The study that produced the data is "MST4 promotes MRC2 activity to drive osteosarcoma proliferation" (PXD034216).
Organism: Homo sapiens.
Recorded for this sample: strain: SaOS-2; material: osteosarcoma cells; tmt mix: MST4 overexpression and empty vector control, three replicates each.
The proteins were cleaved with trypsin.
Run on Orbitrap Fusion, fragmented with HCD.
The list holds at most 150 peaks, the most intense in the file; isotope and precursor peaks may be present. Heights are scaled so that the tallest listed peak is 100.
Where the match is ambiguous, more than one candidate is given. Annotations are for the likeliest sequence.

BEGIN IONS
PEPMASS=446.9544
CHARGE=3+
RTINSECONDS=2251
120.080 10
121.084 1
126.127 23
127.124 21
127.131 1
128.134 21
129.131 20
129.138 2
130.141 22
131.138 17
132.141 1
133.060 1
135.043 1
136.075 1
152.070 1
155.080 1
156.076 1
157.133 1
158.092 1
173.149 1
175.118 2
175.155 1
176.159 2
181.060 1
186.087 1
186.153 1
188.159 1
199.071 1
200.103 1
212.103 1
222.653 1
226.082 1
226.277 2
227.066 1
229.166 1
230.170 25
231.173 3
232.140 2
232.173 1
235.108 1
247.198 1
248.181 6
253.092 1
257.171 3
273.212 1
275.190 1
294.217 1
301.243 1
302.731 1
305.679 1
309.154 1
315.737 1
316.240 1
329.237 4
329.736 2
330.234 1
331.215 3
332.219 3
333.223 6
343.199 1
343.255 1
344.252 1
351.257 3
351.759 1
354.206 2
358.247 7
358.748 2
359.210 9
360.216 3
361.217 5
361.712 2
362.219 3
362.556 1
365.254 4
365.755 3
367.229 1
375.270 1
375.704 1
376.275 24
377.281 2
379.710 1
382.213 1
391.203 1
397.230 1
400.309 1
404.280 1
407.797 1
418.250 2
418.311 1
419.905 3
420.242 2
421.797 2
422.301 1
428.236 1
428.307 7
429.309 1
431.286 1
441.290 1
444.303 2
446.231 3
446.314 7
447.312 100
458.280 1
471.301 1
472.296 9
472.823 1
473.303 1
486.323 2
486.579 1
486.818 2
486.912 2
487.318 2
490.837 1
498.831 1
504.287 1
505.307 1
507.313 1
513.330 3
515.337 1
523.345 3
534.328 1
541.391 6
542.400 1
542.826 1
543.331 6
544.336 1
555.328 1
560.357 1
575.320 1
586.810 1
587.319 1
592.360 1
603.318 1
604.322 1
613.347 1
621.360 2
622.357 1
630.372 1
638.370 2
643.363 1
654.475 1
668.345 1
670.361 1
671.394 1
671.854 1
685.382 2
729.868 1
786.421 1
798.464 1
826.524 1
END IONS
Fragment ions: [(126.127, "tag reporter"), (127.124, "tag reporter"), (127.131, "tag reporter"), (128.134, "tag reporter"), (129.131, "tag reporter"), (129.138, "tag reporter"), (130.141, "tag reporter"), (131.138, "tag reporter"), (132.141, "tag reporter iso1"), (230.170, "cleaved tag"), (231.173, "cleaved tag iso1"), (257.171, "y(2)^2+"), (301.243, "a(1)"), (305.679, "y(3)-H2O^2+"), (329.237, "b(1)"), (376.275, "y(1)"), (377.281, "y(1) iso1"), (400.309, "a(2)"), (428.307, "b(2)"), (429.309, "b(2) iso1"), (513.330, "y(2)"), (541.391, "b(3)"), (654.475, "b(4)"), (685.382, "y(4)"), (798.464, "y(5)"), (826.524, "b(6)")]
Ranked matches:
- (tmt)-VVLLGDHK(tmt): 98%
Mods: a TMT 6/10/11-plex tag on the N-terminus and a TMT 6/10/11-plex tag on K8; Chemical formula: C56[13C]8H109N13[15N]2O15; Matched intensity: 41%; Bonds covered: 6 of 7; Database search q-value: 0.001; Taxon: Homo sapiens; Stretches of unproven order: G5-D6